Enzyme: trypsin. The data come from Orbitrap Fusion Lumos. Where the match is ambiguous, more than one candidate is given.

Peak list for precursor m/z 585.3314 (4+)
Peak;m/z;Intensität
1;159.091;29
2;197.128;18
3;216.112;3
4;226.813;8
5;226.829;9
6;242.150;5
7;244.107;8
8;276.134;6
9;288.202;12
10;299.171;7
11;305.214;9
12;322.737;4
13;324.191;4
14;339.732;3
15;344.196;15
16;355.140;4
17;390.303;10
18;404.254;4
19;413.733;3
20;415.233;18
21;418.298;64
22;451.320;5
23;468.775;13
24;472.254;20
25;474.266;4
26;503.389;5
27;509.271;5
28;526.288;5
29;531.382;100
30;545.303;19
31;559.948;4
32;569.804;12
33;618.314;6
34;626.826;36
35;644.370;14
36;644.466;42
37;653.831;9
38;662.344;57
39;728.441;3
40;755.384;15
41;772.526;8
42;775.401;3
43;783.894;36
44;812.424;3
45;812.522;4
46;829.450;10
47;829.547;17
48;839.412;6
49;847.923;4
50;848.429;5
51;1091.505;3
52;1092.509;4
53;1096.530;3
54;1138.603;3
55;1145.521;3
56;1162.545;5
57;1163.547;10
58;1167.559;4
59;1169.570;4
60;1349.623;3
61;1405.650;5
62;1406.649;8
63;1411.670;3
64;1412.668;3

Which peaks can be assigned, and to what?
339.732 → y3 2+
404.254 → y4 2+
468.775 → y5 2+
526.288 → y6 2+
1138.603 → y7
569.804 → y7 2+
626.826 → y8 2+
662.344 → y9 2+
755.384 → y10 2+
783.894 → y11 2+
847.923 → y12 2+
418.298 → b1
531.382 → b2
644.466 → b3
772.526 → b4
829.547 → b5
618.314 → y8-NH3 2+
653.831 → y9-NH3 2+
839.412 → y12-NH3 2+
812.522 → b5-NH3
390.303 → a1
503.389 → a2
216.112 → internal-GW-CO
242.150 → internal-LQ
244.107 → internal-GW
299.171 → internal-LQG
159.091 → immonium W
305.214 → intact tag
848.429 → y12 2+ 13C

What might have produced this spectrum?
{"[TMTpro]-IILQGWANSDEEAK[TMTpro]R": "99%"}